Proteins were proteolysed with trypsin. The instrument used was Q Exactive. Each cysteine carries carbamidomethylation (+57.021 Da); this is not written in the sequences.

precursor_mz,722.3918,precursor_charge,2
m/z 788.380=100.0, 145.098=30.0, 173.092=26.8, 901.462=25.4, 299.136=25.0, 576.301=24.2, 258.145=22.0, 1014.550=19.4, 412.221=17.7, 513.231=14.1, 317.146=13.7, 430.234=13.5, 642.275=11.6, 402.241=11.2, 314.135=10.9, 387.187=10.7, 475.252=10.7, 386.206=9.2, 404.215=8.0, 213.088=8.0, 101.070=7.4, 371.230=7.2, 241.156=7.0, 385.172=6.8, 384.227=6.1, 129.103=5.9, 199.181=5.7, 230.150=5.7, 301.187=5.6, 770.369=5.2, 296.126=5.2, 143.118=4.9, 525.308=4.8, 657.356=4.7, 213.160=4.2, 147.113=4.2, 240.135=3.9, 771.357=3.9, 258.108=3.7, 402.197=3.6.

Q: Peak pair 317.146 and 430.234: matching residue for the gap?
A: A residue mass of 113.084, that of leucine or isoleucine (L/I), matches the observed gap of 113.088.

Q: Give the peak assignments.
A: y1 147.11, y3 404.22, y4 475.25, y5 576.30, y7 788.38, y8 901.46, y9 1014.55, b2 173.09, b4 317.15, b5 430.23, y1-H2O 129.10, y2-H2O 258.15, y3-H2O 386.21, y3-NH3 387.19, y7-H2O 770.37, y7-NH3 771.36, b4-H2O 299.14, b5-H2O 412.22, b6-H2O 525.31, a2 145.10, int. PD 213.09, int. QE 258.11, int. PDT-H2O 296.13, int. PDT 314.14, int. SGII 371.23, int. PDTA 385.17, int. PDTAQ 513.23, int. PDTAQE 642.28, immonium Q 101.07

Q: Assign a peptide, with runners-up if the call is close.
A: TASGIIIPDTAQEK [firm]

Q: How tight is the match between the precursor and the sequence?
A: That is an error of +5.1 ppm, since the calculated m/z is 722.3881.

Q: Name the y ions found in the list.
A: y1, y3, y4, y5, y7, y8 and y9.

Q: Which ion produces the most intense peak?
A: Assignment for m/z 788.380: y7, i.e. the last 7 residues (PDTAQEK), charge 1+.